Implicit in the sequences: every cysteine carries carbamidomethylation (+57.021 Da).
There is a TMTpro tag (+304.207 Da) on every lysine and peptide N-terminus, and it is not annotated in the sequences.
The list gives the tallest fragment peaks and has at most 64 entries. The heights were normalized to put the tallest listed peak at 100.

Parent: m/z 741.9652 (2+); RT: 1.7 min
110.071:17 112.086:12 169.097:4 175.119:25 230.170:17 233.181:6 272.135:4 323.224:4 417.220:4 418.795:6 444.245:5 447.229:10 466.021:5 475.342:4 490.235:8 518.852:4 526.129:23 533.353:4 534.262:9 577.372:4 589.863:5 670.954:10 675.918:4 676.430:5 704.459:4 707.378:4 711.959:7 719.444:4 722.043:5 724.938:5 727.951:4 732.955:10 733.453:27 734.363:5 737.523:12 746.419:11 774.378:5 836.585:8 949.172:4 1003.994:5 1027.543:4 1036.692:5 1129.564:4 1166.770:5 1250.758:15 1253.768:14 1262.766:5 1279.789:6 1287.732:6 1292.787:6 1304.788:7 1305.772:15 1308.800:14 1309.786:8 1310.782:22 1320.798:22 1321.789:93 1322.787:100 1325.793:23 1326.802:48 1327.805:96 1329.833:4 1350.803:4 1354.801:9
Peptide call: KVISSANR
Certainty: 98%
Runners-up: none found
Modifications: only the fixed ones
Chemical formula: C52[13C]14H117N15[15N]4O18
Precursor error: -1.1 ppm
Explained intensity: 18%
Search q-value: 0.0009
From protein: Large ribosomal subunit protein uL2 (RPL8, P62917)
Residues: 156-163
Protein's organism: Homo sapiens
Residues the ladder does not order: S5-N7
Annotated peaks: {"112.086": "imm. R-NH3", "175.119": "y1", "272.135": "y2-NH3", "447.229": "y4", "518.852": "b4++", "534.262": "y5", "732.955": "parent-H2O++", "733.453": "parent-NH3++", "737.523": "b1", "746.419": "y7", "836.585": "b2", "1036.692": "b4", "1308.800": "b7"}

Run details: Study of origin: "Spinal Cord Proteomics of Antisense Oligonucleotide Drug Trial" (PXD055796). In terms of species, the sample is from Homo sapiens. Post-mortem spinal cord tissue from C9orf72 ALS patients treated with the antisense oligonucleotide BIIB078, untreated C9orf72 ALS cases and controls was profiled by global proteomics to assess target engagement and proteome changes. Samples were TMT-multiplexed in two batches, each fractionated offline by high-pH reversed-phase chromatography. Conditions of this sample: run type: fraction series; material: spinal cord tissue; extract: high-pH reversed-phase peptide fraction; fraction: 23. The sample was digested using trypsin. How were the spectra acquired? On Orbitrap Astral, using HCD.